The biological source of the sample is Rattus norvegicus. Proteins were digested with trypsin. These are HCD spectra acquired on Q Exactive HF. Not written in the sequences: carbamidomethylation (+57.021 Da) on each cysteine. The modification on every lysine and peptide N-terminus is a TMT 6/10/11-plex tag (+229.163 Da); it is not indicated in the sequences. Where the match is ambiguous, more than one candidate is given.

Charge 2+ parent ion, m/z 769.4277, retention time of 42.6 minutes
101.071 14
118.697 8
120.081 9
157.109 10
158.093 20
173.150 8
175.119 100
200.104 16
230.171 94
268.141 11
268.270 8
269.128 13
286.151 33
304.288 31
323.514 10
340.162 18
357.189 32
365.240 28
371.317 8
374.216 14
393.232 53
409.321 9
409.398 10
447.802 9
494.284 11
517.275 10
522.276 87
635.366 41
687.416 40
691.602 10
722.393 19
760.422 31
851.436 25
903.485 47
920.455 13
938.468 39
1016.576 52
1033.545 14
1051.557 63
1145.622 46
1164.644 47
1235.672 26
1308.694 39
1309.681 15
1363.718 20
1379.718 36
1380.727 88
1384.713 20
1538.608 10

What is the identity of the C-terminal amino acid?
R = arginine.

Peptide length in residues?
Length: 11 residues.

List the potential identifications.
YEISESLLAQR
Probability correct: 0.99

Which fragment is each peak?
ion	m/z
y1	175.119
cleaved tag	230.171
b2	522.276
b7	1051.557
b1	393.232
y9	1016.576
y8	903.485
b8	1164.644
y10	1145.622
b3	635.366
y6	687.416
b6	938.468
y2-NH3	286.151
y3-NH3	357.189
parent-H2O++	760.422
a1	365.240
b9	1235.672
b5	851.436
y1-NH3	158.093
b4	722.393
int. AQ	200.104
b7-H2O	1033.545
y3	374.216
imm. Q	101.071
b6-H2O	920.455
a2	494.284
y1-H2O	157.109

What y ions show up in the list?
y1, y3, y6, y8, y9 and y10.

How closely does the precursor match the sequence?
Since the calculated m/z is 769.4248, the error works out to +3.8 ppm.

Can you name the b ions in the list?
b1, b2, b3, b4, b5, b6, b7, b8 and b9.

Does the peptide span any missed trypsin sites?
It has none.